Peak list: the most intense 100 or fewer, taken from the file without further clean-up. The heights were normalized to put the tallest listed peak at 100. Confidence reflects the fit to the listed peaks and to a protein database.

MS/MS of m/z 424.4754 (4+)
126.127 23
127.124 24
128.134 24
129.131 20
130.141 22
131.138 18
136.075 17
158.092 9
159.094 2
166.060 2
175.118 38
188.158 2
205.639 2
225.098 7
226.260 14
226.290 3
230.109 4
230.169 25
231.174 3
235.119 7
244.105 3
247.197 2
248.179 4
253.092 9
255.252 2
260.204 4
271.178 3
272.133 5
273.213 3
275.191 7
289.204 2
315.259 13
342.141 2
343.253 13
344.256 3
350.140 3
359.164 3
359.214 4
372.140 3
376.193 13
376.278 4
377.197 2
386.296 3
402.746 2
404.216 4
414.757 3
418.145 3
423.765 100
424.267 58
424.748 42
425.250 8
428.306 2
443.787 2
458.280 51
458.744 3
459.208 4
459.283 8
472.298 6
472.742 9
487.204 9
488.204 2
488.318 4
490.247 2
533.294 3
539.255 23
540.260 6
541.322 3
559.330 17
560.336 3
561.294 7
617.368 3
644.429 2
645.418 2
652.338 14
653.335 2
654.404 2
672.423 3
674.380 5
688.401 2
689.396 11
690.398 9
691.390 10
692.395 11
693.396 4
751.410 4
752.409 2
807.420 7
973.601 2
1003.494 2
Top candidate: (+229.16)-LDPHN(+0.98)HVLYSNR
Assignment confidence: almost certain, 99%
Monoisotopic mass: 1693.8739 Da
Intensity explained: 54%
Bond coverage: 9 of 11
Protein's organism: Homo sapiens
Labelled peaks:
- tag reporter, 126.127
- tag reporter, 127.124
- tag reporter, 128.134
- tag reporter, 129.131
- tag reporter, 130.141
- tag reporter, 131.138
- imm. Y, 136.075
- y1-17, 158.092
- y1-17 M+1, 159.094
- y1, 175.118
- internal-HN(+0.98)-28, 225.098
- tag ion, 230.169
- tag ion M+1, 231.174
- internal-PH, 235.119
- internal-HN(+0.98), 253.092
- y2-17, 272.133
- a1, 315.259
- b1, 343.253
- b1 M+1, 344.256
- y3-17, 359.164
- y3, 376.193
- y3 M+1, 377.197
- b5^2, 404.216
- b2, 458.280
- b2 M+1, 459.283
- b6^2, 472.742
- internal-PHN(+0.98)H, 487.204
- internal-PHN(+0.98)H M+1, 488.204
- y4, 539.255
- y4 M+1, 540.260
- y5, 652.338
- y5 M+1, 653.335
- b4-18, 674.380
- b4, 692.395
- b4 M+1, 693.396
- y6, 751.410
- y6 M+1, 752.409
- b5, 807.420
- y8, 1003.494

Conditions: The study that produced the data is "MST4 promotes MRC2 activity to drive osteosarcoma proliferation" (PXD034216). The analysed material came from Homo sapiens. Sample details: strain: SaOS-2; material: osteosarcoma cells; tmt mix: MST4 overexpression and empty vector control, three replicates each. The peptides come from proteins digested with trypsin. The mass spectrometer used was Orbitrap Fusion, with HCD as the fragmentation method.